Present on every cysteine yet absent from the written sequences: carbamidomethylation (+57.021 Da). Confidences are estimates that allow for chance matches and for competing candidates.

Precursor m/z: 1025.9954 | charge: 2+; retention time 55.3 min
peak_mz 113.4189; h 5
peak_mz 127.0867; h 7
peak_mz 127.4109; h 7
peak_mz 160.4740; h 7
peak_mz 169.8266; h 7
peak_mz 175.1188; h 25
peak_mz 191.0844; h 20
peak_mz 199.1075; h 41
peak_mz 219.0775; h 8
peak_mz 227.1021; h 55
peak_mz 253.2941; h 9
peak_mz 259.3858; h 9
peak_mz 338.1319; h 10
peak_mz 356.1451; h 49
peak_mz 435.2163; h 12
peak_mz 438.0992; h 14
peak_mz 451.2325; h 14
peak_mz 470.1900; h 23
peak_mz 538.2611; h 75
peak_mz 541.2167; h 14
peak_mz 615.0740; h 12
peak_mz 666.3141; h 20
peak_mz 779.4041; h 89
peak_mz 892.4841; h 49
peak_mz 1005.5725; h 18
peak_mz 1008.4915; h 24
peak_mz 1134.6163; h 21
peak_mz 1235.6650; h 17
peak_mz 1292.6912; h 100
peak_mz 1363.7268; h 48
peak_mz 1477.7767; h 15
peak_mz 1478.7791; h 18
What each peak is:
- 175.1188: y1 +R
- 451.2325: y3 +FE
- 538.2611: y4 +S
- 666.3141: y5 +Q
- 779.4041: y6 +L
- 892.4841: y7 +L
- 1005.5725: y8 +L
- 1134.6163: y9 +E
- 1235.6650: y10 +T
- 1292.6912: y11 +G
- 1363.7268: y12 +A
- 1477.7767: y13 +N
- 219.0775: b2 +M[+15.9949]A
- 191.0844: a2
- 199.1075: internal PE-CO
- 227.1021: internal PE
- 338.1319: internal PEE-H2O
- 356.1451: internal PEE
- 470.1900: internal PEEN
- 1478.7791: y13 M+1
Candidate: M[+15.9949]APEENAGTELLLQSFER
P(correct): 0.99
Formula: C87H139N23O32S | Calculated mass: 2049.9677 Da | Mass error: +4.2 ppm | Matched intensity: 85% | Residues the ladder does not order: M1-A2, P3-E5, F16-E17

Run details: Organism: Homo sapiens. Proteins were subjected to digestion with trypsin. Fragmentation was done with HCD.